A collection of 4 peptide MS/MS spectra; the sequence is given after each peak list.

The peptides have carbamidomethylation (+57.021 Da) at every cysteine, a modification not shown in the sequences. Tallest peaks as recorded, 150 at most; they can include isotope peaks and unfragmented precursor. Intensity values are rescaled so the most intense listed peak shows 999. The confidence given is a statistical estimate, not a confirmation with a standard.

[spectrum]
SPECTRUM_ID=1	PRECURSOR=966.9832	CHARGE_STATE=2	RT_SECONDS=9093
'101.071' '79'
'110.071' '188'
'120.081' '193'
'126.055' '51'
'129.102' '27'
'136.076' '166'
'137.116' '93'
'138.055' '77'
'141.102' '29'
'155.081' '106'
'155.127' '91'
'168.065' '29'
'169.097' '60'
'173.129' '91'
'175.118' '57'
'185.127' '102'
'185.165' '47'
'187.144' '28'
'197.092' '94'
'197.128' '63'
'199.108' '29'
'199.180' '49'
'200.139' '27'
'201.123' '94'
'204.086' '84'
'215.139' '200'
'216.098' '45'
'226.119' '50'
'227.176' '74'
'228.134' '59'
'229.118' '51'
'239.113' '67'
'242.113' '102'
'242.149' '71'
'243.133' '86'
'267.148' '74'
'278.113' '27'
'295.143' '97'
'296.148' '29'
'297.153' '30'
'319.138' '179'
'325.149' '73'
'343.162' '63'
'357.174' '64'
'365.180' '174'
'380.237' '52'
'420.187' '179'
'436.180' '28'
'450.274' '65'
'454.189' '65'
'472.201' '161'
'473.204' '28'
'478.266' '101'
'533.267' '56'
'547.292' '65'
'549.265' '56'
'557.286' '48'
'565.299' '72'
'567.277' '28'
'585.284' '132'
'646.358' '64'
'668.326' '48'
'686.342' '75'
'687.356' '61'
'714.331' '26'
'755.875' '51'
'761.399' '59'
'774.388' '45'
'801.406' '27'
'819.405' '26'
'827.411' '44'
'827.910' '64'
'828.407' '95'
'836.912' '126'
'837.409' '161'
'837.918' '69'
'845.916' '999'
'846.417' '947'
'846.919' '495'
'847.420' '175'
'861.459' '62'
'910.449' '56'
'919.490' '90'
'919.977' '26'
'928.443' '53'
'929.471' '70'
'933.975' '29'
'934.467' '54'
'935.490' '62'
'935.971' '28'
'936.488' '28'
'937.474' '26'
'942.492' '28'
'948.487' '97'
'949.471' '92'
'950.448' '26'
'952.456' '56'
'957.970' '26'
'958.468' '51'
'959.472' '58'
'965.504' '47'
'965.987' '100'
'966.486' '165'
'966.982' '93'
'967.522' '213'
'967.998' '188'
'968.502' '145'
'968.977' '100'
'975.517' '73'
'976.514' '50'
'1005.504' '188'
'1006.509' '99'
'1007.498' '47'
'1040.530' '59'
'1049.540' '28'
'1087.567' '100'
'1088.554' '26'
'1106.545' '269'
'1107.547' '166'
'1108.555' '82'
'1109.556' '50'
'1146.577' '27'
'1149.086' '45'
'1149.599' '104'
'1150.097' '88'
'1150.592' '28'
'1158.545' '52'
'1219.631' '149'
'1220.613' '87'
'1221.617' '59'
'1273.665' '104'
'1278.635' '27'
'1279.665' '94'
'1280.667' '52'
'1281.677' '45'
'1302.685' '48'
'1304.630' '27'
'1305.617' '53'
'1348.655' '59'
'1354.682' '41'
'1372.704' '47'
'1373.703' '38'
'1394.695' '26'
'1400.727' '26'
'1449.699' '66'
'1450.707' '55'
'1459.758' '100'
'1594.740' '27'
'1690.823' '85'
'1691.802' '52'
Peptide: ELPGSTELTGSTNLITHY
Certainty: 99%
Mods: none; Chemical formula: C84H133N21O31
Peak labels: 319.14 y2, 420.19 y3, 533.27 y4, 646.36 y5, 861.46 y7, 948.49 y8, 1005.50 y9, 1106.55 y10, 1219.63 y11, 1348.66 y12, 1449.70 y13, 1690.82 y16, 845.92 y16++, 243.13 b2, 585.28 b6, 714.33 b7, 827.41 b8, 928.44 b9, 1088.55 y10-H2O, 836.91 y16-H2O++, 837.41 y16-NH3++, 567.28 b6-H2O, 910.45 b9-H2O, 215.14 a2, 957.97 precursor-H2O++, 958.47 precursor-NH3++, 966.98 precursor++, 242.11 internal PGS, 343.16 internal PGST, 472.20 internal PGSTE, 110.07 immonium H, 136.08 immonium Y, 473.20 internal PGSTE isotope, 837.92 y16-NH3++ isotope, 846.42 y16++ isotope, 846.92 y16++ 2nd isotope, 847.42 y16++ 3rd isotope, 1006.51 y9 isotope, 1107.55 y10 isotope, 1108.56 y10 2nd isotope, 1109.56 y10 3rd isotope, 1450.71 y13 isotope

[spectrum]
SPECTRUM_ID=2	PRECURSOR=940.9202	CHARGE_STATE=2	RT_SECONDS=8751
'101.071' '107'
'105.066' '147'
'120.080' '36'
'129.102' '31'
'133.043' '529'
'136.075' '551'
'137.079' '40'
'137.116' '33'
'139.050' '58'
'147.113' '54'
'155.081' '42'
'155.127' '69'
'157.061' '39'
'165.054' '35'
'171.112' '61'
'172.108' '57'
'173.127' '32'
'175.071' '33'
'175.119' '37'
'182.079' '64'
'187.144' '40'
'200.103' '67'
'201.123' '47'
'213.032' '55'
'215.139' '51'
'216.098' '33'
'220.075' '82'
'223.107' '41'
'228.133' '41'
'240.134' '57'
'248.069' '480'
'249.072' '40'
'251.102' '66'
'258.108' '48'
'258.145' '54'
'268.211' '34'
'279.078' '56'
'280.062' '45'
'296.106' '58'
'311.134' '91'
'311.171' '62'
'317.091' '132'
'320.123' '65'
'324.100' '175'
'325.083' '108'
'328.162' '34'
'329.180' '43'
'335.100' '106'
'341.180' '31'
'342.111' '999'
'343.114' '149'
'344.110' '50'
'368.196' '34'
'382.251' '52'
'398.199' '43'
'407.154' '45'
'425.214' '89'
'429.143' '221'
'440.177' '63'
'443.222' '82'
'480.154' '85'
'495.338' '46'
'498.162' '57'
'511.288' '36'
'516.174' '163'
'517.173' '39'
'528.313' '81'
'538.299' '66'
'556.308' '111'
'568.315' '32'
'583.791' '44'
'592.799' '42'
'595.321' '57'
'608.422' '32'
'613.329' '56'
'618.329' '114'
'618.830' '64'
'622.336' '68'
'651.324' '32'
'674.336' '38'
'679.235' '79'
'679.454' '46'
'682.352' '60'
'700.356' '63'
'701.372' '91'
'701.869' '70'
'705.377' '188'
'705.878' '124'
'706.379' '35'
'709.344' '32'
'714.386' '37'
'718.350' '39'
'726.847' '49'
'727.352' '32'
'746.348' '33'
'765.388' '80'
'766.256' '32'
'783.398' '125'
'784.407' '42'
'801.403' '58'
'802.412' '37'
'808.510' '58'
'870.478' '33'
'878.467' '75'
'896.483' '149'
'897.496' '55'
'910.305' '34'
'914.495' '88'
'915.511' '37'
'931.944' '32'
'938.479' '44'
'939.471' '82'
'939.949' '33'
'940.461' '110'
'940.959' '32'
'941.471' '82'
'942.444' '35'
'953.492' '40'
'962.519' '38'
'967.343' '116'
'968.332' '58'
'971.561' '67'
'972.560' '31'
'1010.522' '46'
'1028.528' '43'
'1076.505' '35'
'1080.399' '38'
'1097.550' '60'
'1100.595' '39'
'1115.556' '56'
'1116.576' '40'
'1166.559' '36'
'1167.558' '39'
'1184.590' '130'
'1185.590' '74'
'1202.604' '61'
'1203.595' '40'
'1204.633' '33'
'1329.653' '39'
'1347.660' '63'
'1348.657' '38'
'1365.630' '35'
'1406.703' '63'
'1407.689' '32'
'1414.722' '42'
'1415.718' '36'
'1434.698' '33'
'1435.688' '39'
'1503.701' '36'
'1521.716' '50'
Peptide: LGSAGGLGSTLGGSSYSSCY
Certainty: 99%
Mods: only the fixed ones; Chemical formula: C78H121N21O31S
Peak labels: 182.08 y1, 342.11 y2, 429.14 y3, 516.17 y4, 679.24 y5, 766.26 y6, 910.31 y8, 967.34 y9, 171.11 b2, 258.15 b3, 329.18 b4, 443.22 b6, 556.31 b7, 613.33 b8, 700.36 b9, 801.40 b10, 914.50 b11, 1028.53 b13, 1115.56 b14, 1202.60 b15, 324.10 y2-H2O, 498.16 y4-H2O, 240.13 b3-H2O, 311.17 b4-H2O, 368.20 b5-H2O, 425.21 b6-H2O, 538.30 b7-H2O, 595.32 b8-H2O, 682.35 b9-H2O, 783.40 b10-H2O, 896.48 b11-H2O, 953.49 b12-H2O, 1010.52 b13-H2O, 1097.55 b14-H2O, 1184.59 b15-H2O, 1347.66 b16-H2O, 1434.70 b17-H2O, 1521.72 b18-H2O, 528.31 a7, 157.06 internal SS-H2O, 175.07 internal SS, 187.14 internal TL-CO, 215.14 internal TL, 216.10 internal GSA, 220.08 internal SC-CO, 223.11 internal SY-CO, 228.13 internal GGL, 248.07 internal SC, 251.10 internal SY, 317.09 internal SSC-H2O, 335.10 internal SSC, 133.04 immonium C(cam), 136.08 immonium Y, 137.08 immonium Y isotope, 249.07 internal SC isotope, 343.11 y2 isotope, 517.17 y4 isotope, 784.41 b10-H2O isotope, 802.41 b10 isotope, 1185.59 b15-H2O isotope, 1348.66 b16-H2O isotope

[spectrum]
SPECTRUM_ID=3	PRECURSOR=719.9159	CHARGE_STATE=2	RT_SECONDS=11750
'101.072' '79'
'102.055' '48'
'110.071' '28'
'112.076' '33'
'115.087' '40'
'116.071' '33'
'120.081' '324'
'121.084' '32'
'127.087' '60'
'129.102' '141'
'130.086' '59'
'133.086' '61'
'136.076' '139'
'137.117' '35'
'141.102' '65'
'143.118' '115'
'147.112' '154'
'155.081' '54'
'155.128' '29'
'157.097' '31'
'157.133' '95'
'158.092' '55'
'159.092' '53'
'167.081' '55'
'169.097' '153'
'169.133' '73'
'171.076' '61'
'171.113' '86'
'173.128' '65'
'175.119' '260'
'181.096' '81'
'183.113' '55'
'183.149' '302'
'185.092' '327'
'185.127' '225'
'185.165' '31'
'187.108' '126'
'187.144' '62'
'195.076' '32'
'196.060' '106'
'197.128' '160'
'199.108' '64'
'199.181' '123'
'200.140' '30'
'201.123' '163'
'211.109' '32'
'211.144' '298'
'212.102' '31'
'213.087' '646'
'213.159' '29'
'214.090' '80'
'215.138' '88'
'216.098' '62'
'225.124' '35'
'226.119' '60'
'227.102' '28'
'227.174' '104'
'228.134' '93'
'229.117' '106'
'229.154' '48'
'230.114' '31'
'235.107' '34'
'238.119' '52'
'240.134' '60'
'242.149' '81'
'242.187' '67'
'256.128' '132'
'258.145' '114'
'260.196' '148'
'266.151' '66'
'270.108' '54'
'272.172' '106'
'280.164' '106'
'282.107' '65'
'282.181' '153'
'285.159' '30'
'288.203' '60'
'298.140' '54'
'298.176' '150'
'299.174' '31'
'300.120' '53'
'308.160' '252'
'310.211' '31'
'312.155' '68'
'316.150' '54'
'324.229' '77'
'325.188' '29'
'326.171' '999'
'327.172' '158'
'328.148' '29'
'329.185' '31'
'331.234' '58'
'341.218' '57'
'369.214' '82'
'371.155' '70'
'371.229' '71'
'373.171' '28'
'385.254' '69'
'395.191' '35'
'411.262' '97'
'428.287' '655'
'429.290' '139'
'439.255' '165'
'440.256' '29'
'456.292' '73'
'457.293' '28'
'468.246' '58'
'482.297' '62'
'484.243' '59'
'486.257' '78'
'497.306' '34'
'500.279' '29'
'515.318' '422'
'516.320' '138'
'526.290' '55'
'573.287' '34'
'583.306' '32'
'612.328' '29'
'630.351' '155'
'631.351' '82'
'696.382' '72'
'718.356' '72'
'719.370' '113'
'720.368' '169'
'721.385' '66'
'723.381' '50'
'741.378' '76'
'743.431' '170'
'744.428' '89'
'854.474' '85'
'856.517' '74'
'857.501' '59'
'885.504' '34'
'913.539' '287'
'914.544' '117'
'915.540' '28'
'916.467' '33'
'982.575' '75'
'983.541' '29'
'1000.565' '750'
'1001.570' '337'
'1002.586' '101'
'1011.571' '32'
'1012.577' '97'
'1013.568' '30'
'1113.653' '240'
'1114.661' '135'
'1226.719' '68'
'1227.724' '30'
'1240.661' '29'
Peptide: DPLLSGLLDSPALK
Certainty: 99%
Mods: none; Chemical formula: C65H111N15O21
Peak labels: 147.11 y1, 260.20 y2, 331.23 y3, 428.29 y4, 515.32 y5, 630.35 y6, 743.43 y7, 856.52 y8, 913.54 y9, 1000.57 y10, 1113.65 y11, 213.09 b2, 326.17 b3, 439.26 b4, 526.29 b5, 583.31 b6, 129.10 y1-H2O, 130.09 y1-NH3, 242.19 y2-H2O, 411.26 y4-NH3, 497.31 y5-H2O, 612.33 y6-H2O, 983.54 y10-NH3, 195.08 b2-H2O, 308.16 b3-H2O, 185.09 a2, 298.18 a3, 141.10 internal PA-CO, 143.12 internal GL-CO, 157.13 internal AL-CO, 169.10 internal PA, 171.11 internal GL, 173.13 internal LS-CO, 183.11 internal LS-H2O, 183.15 internal PL-CO, 185.13 internal AL, 199.18 internal LL-CO, 201.12 internal LS, 211.14 internal PL, 227.17 internal LL, 229.12 internal LD, 238.12 internal SPA-H2O, 240.13 internal LSG-H2O, 256.13 internal SPA, 258.15 internal LSG, 282.11 internal DSP-H2O, 282.18 internal PAL, 298.14 internal LDS-H2O, 300.12 internal DSP, 316.15 internal LDS, 324.23 internal PLL, 369.21 internal SPAL, 371.16 internal DSPA, 371.23 internal LLSG, 214.09 b2 isotope, 327.17 b3 isotope, 429.29 y4 isotope, 440.26 b4 isotope, 516.32 y5 isotope, 631.35 y6 isotope, 744.43 y7 isotope, 914.54 y9 isotope, 915.54 y9 2nd isotope, 1001.57 y10 isotope, 1114.66 y11 isotope

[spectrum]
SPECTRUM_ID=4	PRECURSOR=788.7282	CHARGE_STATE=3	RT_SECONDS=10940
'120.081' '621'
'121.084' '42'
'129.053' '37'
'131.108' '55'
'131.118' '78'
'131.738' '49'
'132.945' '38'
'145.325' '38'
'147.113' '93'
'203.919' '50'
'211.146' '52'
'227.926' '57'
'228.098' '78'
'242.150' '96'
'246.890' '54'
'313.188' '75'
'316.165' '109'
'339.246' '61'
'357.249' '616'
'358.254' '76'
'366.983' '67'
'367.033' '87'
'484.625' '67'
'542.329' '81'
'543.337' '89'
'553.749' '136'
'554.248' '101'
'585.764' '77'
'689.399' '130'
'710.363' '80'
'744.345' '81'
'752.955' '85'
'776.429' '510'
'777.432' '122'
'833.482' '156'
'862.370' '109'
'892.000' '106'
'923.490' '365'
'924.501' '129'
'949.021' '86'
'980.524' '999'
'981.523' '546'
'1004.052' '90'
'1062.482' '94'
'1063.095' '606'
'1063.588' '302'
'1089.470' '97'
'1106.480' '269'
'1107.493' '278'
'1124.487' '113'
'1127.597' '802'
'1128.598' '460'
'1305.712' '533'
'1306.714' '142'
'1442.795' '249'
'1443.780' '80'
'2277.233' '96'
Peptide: PFAFGNSSATGSLFGFSFNAPLK
Certainty: 90%
Mods: none; Chemical formula: C112H158N26O31
Peak labels: 147.11 y1, 357.25 y3, 542.33 y5, 689.40 y6, 776.43 y7, 923.49 y8, 980.52 y9, 1127.60 y10, 316.17 b3, 1124.49 b12, 862.37 b9-NH3, 1106.48 b12-H2O, 211.15 internal PL, 120.08 immonium F, 121.08 immonium F isotope, 358.25 y3 isotope, 777.43 y7 isotope, 924.50 y8 isotope, 981.52 y9 isotope, 1107.49 b12-H2O isotope, 1128.60 y10 isotope

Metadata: Sample species: Homo sapiens. The method of fragmentation was HCD.